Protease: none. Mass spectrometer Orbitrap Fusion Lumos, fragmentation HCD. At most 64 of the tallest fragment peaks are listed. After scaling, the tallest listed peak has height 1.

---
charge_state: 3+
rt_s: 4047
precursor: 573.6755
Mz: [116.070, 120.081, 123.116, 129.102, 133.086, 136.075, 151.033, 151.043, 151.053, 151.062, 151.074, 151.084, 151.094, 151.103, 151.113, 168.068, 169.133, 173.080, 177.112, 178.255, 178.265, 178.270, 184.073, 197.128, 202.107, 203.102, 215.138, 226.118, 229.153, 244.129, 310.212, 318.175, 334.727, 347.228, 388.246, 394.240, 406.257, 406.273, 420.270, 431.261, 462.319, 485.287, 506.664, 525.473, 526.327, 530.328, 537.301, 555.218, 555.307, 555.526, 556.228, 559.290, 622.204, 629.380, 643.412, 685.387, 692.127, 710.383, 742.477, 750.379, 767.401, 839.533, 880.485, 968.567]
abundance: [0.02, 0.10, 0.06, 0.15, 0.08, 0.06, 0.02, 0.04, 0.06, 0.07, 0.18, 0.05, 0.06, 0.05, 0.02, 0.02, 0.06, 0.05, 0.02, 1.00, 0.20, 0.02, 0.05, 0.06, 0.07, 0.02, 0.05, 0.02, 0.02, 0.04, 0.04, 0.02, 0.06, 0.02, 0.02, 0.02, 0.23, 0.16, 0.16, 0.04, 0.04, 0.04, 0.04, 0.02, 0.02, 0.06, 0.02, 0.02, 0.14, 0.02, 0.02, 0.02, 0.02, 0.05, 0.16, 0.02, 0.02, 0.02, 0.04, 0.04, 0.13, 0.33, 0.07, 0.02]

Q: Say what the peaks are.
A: y3 (318.175); y4 (431.261); y5 (530.328); y6 (643.412); y7 (742.477); y8 (839.533); y8++ (420.270); b2 (244.129); b6 (710.383); b7 (767.401); b8 (880.485); y1-H2O (129.102); b2-H2O (226.118); b7-NH3 (750.379); internal IPV (310.212)

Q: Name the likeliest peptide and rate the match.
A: DKPQLQGIPVLVLGNK - near certain

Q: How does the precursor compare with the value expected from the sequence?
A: The calculated m/z comes out at 573.6770, for an error of -2.5 ppm.

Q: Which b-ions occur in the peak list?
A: b2, b6, b7 and b8.

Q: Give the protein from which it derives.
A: ADP-ribosylation factor-like protein 8A (ARL8A, Q96BM9), residues 116 to 131 (other genes whose proteins hold it: 1).